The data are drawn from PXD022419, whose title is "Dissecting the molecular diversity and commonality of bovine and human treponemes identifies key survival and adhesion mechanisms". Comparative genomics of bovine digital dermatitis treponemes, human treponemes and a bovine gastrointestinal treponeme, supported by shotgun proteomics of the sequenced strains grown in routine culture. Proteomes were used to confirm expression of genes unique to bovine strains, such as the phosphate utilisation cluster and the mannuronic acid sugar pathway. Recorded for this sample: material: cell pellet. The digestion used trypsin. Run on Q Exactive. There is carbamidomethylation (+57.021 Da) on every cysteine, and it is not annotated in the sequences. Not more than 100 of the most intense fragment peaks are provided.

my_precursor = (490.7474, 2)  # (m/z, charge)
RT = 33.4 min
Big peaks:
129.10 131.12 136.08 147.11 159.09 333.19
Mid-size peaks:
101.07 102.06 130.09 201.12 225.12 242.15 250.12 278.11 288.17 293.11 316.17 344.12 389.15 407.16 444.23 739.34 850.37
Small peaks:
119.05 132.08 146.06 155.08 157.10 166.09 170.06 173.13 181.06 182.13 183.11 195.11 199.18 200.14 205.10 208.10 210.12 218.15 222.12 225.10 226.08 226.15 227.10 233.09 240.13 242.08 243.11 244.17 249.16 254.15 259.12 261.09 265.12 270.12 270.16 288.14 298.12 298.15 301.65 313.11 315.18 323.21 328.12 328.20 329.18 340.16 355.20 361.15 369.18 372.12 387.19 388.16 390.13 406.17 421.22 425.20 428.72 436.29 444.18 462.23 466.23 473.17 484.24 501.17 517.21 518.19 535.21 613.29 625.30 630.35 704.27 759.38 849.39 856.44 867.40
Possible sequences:
1. IQNYEWK (confident, 99%)
Mods: none | Bond coverage: 6 of 6 | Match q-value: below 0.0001 | Order taken from the database: none
Matched peaks: {"136.08": "immonium Y", "333.19": "y2", "129.10": "y1-H2O", "159.09": "immonium W", "147.11": "y1", "407.16": "int(NYE)", "130.09": "y1-NH3", "444.23": "y3-H2O", "850.37": "y6-NH3", "389.15": "int(NYE-H2O)", "102.06": "immonium E", "316.17": "y2-NH3", "242.15": "b2", "225.12": "b2-NH3", "101.07": "immonium Q", "739.34": "y5", "625.30": "y4", "867.40": "y6", "406.17": "int(QNY)", "535.21": "int(QNYE)", "462.23": "y3", "849.39": "y6-H2O", "315.18": "y2-H2O", "425.20": "y6-H2O²⁺", "328.20": "a3"}